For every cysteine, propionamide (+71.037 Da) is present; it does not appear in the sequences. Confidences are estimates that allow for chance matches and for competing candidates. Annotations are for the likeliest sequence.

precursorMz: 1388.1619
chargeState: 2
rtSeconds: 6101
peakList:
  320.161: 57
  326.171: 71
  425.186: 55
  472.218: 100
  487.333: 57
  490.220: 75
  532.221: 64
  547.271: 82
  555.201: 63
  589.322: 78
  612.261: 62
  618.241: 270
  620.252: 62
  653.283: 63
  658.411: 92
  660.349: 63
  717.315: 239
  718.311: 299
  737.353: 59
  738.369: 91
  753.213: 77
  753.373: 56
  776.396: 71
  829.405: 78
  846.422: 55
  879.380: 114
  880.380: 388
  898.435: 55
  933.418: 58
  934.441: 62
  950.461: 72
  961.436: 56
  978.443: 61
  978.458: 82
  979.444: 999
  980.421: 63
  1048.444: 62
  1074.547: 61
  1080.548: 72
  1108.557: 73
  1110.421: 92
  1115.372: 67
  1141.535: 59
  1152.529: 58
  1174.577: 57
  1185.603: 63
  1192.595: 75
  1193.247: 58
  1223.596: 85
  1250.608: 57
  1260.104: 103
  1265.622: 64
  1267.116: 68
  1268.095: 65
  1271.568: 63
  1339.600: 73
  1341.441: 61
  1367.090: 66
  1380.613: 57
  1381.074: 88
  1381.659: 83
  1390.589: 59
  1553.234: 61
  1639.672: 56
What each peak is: 326.17 is internal PEV, 547.27 is y5, 618.24 is b5, 660.35 is y6, 717.32 is b6, 829.41 is y8-NH3, 846.42 is y8, 880.38 is b7, 898.44 is y16++, 961.44 is b8-H2O, 979.44 is b8, 1108.56 is y10, 1265.62 is y22++
Possible identities:
  DEFPEVYVPTVFENYVADIEVDGK via the M+1 peak 60%
  DEFPEVYVPTVFEN(deam)YVADIEVDGK 25%
Either deamidation, or the instrument picked a heavier isotope.
Protein: Rho-related GTP-binding protein RhoB (RHOB, P62745); Protein's organism: Homo sapiens

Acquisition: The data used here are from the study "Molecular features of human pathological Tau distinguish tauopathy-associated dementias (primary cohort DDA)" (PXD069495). The sample analysed here came from Homo sapiens. Recorded for this sample: material: cerebral cortex; clinical group: Alzheimer disease; extract: sarkosyl-insoluble fraction. Cleavage enzyme: trypsin. Recorded on timsTOF Pro.